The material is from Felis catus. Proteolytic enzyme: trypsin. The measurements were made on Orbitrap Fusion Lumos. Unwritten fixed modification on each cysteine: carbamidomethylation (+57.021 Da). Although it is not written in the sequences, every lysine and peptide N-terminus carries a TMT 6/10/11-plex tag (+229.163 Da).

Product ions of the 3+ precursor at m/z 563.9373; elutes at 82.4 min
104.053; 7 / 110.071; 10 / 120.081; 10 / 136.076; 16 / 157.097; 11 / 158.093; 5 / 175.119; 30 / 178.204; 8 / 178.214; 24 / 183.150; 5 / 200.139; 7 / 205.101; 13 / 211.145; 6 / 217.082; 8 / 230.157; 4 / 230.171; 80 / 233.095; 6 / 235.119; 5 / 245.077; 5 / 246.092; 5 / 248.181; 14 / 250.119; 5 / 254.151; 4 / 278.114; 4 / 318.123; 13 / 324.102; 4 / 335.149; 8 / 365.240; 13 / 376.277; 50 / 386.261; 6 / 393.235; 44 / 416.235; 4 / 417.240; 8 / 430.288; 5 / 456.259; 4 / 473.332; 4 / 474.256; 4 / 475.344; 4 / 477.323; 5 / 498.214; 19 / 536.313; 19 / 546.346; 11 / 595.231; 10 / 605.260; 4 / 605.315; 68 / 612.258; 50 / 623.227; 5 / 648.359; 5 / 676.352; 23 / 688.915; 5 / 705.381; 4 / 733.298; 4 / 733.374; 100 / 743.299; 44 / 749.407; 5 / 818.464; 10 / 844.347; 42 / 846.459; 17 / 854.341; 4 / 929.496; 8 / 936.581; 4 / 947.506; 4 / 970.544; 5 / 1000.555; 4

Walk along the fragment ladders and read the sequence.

Precursor (3+) at m/z 563.9373: neutral mass 1688.790 Da.

Reading from the C-terminal end, the y series starts at water plus a proton (19.018):
y1 175.119: +156.101 = R
y2 335.149: +160.030 = C(+57.02)
y3 498.214: +163.065 = Y
y4 612.258: +114.044 = N
y5 743.299: +131.041 = M
y6 844.347: +101.048 = T
From the final y ion to the whole peptide (MH+): 845.45 = an open gap

b ladder (N-terminus first), start = proton (1.007):
b1 393.235: +392.228 = Y with the terminal +229.16
b3 605.315: +212.080 = possibly D + P (order not shown)
b4 676.352: +71.037 = A
b5 733.374: +57.022 = G
b6 846.459: +113.085 = L/I
b7 947.506: +101.047 = T

Result: Y[212.080 Da]AGLTMNYCR, incomplete where a mass is shown. Mass does not tell L from I, so L stands for either.

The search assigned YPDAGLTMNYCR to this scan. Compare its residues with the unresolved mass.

The gap of 212.080 is PD, calculated 212.080.
Whole peptide: calculated 1688.785 Da, measured 1688.790.

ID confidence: almost certain
Explained peaks:
* 104.05 = imm. M
* 136.08 = imm. Y
* 158.09 = y1-NH3
* 175.12 = y1
* 205.10 = int TM-CO
* 230.17 = intact tag
* 233.10 = int TM
* 246.09 = int MN
* 250.12 = int NY-CO
* 278.11 = int NY
* 318.12 = y2-NH3
* 324.10 = int YC
* 335.15 = y2
* 365.24 = a1
* 393.24 = b1
* 498.21 = y3
* 595.23 = y4-NH3
* 605.32 = b3
* 612.26 = y4
* 648.36 = a4
* 676.35 = b4
* 705.38 = a5
* 733.37 = b5
* 743.30 = y5
* 818.46 = a6
* 844.35 = y6
* 846.46 = b6
* 929.50 = b7-H2O
* 947.51 = b7